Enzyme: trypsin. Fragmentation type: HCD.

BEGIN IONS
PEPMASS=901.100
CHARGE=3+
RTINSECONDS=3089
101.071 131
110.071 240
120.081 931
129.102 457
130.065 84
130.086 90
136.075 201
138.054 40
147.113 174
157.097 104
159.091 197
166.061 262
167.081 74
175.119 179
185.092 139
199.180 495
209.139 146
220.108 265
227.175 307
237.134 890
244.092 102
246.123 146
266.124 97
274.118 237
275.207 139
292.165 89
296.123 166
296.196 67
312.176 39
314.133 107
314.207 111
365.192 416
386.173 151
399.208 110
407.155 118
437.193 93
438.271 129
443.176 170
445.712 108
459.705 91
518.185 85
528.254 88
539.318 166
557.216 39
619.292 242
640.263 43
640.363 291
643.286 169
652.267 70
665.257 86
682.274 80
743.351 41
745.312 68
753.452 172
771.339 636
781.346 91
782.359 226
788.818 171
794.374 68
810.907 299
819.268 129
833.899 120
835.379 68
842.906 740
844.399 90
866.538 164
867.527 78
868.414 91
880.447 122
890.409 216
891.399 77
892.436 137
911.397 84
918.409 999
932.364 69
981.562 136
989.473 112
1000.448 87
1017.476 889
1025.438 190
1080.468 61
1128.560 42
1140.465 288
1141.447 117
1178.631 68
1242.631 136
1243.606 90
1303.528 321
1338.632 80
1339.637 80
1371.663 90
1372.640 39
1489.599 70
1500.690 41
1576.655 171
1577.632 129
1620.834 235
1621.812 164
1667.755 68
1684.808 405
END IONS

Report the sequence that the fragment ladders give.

The precursor ion (m/z 901.100, charge 3+) has a neutral mass of 2700.278 Da.

y ions, from the C-terminus, starting at water plus a proton (19.018):
y1 147.113: +128.095 = K
y2 275.207: +128.094 = K
y3 438.271: +163.064 = Y
y4 539.318: +101.047 = T
y5 640.363: +101.045 = T
y6 753.452: +113.089 = L/I
y7 866.538: +113.086 = L/I
y8 981.562: +115.024 = D
y10 1242.631: +261.069 = a gap that could be C(+57.02) + T, or M(+15.99) + N
y11 1371.663: +129.032 = E
y? 1684.808: +313.145 = a stretch that the mass alone does not identify
MH+ exceeds the last y ion by 1016.48, corresponding to a stretch that the mass alone does not identify

Take a proton (1.007) as the start and read the b series from the N-terminus:
b2 237.134: +236.127 = a gap that could be H + V
b3 365.192: +128.058 = Q
b4 528.254: +163.062 = Y
b5 643.286: +115.032 = D
b6 771.339: +128.053 = Q
b7 918.409: +147.070 = F
b8 1017.476: +99.067 = V

That gives <236.127>QYDQFV<313.145>E<261.069>DLLTTYKK; these steps do not settle the rest. Each L may be isoleucine.

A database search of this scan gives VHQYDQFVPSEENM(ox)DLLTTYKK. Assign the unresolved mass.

236.127: VH, 236.127 by calculation
313.145: PSE, 313.127 by calculation
261.069: NM(ox), 261.078 by calculation
The peptide's calculated mass is 2700.274 Da.

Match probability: 0.99
Peaks accounted for: {"y1": 147.113, "y2": 275.207, "y3": 438.271, "y4": 539.318, "y5": 640.363, "y6": 753.452, "y7": 866.538, "y8": 981.562, "y10": 1242.631, "y11": 1371.663, "y13++": 794.374, "y14": 1684.808, "y14++": 842.906, "y15++": 892.436, "b2": 237.134, "b3": 365.192, "b4": 528.254, "b5": 643.286, "b6": 771.339, "b6++": 386.173, "b7": 918.409, "b7++": 459.705, "b8": 1017.476, "y1-H2O": 129.102, "y1-NH3": 130.086, "y5-NH3++": 312.176, "y10-CH4SO": 1178.631, "y14-CH4SO++": 810.907, "y14-H2O++": 833.899, "b8-NH3": 1000.448, "a2": 209.139, "a7": 890.409, "PS-CO internal": 157.097, "PS-H2O internal": 167.081, "PS internal": 185.092, "DQ internal": 244.092, "HQ internal": 266.124, "YK internal": 292.165, "PSE-H2O internal": 296.123, "PSE internal": 314.133, "QYD internal": 407.155, "PSEE internal": 443.176, "PSEEN internal": 557.216, "immonium Q": 101.071, "immonium H": 110.071, "immonium F": 120.081, "immonium Y": 136.075}
Probable second peptide in the scan: LISWYDNEYGYSHR [z=2] - y1 175.119, b2 227.175, b3 314.207, y3 399.208, y5 619.292, y6 782.359, y7 911.397, y8 1025.438, y9 1140.465, y10 1303.528, y11 1489.599